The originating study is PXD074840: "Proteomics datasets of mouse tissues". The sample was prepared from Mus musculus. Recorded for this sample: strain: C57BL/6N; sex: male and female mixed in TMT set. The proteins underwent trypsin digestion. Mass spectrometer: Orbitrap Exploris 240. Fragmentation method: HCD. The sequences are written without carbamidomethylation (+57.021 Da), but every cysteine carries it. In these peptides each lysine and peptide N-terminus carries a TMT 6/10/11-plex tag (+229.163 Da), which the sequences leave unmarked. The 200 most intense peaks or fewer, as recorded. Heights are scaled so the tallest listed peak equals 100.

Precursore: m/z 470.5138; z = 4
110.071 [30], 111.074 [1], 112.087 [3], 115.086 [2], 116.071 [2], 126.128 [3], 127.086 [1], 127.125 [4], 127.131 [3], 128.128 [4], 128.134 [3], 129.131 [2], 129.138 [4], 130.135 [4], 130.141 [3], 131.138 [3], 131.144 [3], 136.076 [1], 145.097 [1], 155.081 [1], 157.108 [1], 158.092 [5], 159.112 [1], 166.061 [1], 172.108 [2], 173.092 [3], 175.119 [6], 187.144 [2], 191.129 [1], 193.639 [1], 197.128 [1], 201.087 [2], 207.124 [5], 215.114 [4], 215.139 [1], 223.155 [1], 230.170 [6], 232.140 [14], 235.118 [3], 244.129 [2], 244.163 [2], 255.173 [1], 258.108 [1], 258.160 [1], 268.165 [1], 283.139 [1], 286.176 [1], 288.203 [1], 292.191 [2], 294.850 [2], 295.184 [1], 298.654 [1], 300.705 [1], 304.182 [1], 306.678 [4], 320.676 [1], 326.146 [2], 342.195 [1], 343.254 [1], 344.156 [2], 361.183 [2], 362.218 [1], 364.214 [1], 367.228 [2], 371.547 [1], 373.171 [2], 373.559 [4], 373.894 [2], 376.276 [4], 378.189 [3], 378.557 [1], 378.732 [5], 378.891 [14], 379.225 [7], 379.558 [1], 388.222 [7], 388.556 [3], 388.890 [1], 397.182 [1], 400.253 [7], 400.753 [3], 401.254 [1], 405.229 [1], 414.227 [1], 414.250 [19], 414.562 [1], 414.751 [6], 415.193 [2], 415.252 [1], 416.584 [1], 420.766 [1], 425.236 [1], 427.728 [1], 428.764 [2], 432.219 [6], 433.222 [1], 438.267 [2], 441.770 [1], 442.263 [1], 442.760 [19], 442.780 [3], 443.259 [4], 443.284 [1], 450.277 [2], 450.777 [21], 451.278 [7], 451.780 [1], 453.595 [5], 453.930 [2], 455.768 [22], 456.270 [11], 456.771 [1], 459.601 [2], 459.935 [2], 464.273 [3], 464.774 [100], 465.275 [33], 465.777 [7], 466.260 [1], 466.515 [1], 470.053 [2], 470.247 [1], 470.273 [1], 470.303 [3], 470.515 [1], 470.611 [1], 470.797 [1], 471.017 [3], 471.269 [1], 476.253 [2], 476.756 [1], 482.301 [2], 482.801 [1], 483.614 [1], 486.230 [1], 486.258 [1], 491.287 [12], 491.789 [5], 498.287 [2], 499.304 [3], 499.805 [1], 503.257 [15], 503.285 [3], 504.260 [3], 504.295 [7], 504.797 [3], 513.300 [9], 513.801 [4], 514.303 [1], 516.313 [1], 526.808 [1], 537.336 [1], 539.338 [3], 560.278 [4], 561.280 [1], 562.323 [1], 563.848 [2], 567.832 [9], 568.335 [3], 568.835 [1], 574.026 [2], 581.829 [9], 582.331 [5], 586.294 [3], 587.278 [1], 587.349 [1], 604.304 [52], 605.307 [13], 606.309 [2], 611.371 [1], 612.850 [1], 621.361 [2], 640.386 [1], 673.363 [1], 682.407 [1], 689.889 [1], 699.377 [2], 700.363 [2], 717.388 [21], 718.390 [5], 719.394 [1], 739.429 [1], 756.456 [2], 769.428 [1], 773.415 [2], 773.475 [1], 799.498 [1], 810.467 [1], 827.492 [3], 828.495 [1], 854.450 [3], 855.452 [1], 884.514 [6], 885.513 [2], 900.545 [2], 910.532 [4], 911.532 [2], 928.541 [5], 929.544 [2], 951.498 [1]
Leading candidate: REIAGATPHITAAEGR (confidence 99%)
Formula: C77[13C]4H136N25[15N]O25
Theoretical neutral mass: 1878.0274 Da
Mass error: -0.7 ppm
Cleavages seen: 13 of 15
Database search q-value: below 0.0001
Residues the ladder does not order: I3-G5
Peak annotations:
mz,ion
110.071,imm H
111.074,imm H M+1
112.087,imm R-NH3
126.128,reporter
127.125,reporter
127.131,reporter
128.128,reporter
128.134,reporter
129.131,reporter
129.138,reporter
130.135,reporter
130.141,reporter
131.138,reporter
131.144,reporter
145.097,internal AT-CO
155.081,internal AT-H2O
157.108,y1-H2O
158.092,y1-NH3
173.092,internal AT
175.119,y1
187.144,internal IT-CO
193.639,b1++
197.128,internal IT-H2O
201.087,internal AE
207.124,internal PH-CO
215.114,y2-NH3
215.139,internal IT
230.170,cleaved tag
232.140,y2
235.118,internal PH
244.129,internal TAA
258.108,internal AEG
258.160,b2++
268.165,internal ITA-H2O
286.176,internal ITA
344.156,y3-NH3
361.183,y3
373.171,internal TAAE
378.732,b5++
388.222,b9+++
388.556,b9+++ M+1
388.890,b9+++ M+2
414.250,b6++
414.751,b6++ M+1
415.193,y4-NH3
415.252,b6++ M+2
427.728,y8++
432.219,y4
433.222,y4 M+1
455.768,b7-H2O++
456.270,b7-H2O++ M+1
456.771,b7-H2O++ M+2
459.601,b11+++
459.935,b11+++ M+1
464.774,b7++
465.275,b7++ M+1
465.777,b7++ M+2
466.260,precursor-NH3++++
466.515,precursor-NH3++++ M+1
470.515,precursor++++
476.253,y9++
476.756,y9++ M+1
486.230,y5-NH3
498.287,b2-NH3
503.257,y5
504.260,y5 M+1
504.295,b8-H2O++
504.797,b8-H2O++ M+1
513.300,b8++
513.801,b8++ M+1
514.303,b8++ M+2
581.829,b9++
582.331,b9++ M+1
586.294,y6-H2O
587.278,y6-NH3
604.304,y6
605.307,y6 M+1
606.309,y6 M+2
611.371,b3-NH3
682.407,b4-NH3
699.377,y7-H2O
700.363,y7-NH3
717.388,y7
718.390,y7 M+1
719.394,y7 M+2
739.429,b5-NH3
756.456,b5
799.498,a6
810.467,b6-NH3
827.492,b6
828.495,b6 M+1
854.450,y8
855.452,y8 M+1
900.545,a7
910.532,b7-H2O
911.532,b7-H2O M+1
928.541,b7
929.544,b7 M+1
951.498,y9